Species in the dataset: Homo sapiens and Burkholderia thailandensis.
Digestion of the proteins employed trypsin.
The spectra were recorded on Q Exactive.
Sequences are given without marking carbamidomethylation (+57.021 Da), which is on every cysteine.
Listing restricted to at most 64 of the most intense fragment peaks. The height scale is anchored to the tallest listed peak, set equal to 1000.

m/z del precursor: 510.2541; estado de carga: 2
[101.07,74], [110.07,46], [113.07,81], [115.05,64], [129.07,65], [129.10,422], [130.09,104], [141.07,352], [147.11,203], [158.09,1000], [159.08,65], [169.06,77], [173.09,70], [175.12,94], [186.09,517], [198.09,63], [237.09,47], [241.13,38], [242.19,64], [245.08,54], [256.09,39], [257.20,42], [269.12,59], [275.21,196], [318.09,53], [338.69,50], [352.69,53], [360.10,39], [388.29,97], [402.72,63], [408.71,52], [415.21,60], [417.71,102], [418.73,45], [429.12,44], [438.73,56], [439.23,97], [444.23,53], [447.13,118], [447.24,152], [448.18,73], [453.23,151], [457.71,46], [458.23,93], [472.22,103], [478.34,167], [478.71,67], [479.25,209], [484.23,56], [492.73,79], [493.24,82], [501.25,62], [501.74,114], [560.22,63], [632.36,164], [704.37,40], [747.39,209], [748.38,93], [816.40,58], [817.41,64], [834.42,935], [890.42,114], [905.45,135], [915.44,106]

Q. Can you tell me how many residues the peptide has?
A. 9 residues long.

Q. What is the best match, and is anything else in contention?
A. NASDDEIKK
Conf.: near certain
Other possibilities: none close

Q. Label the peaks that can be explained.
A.
129.10 y1-H2O
130.09 y1-NH3
141.07 int. AS-H2O
147.11 y1
158.09 a2
159.08 int. AS
169.06 b2-NH3
186.09 b2
242.19 int. IK
245.08 int. DE
256.09 b3-NH3
257.20 y2-H2O
275.21 y2
318.09 int. SDD
360.10 int. DDE
388.29 y3
408.71 y7-H2O 2+
417.71 y7 2+
444.23 y8-H2O 2+
447.13 int. SDDE
453.23 y8 2+
501.25 p-H2O 2+
501.74 p-NH3 2+
632.36 y5
747.39 y6
816.40 y7-H2O
834.42 y7
905.45 y8

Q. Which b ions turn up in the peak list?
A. b2.

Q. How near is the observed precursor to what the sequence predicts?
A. m/z (calc) = 510.2538; error = +0.5 ppm.

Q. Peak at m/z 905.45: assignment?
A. m/z 905.45, ion y8, the last 8 residues (ASDDEIKK), charge 1+.

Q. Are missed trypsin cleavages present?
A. missed=1; after K8.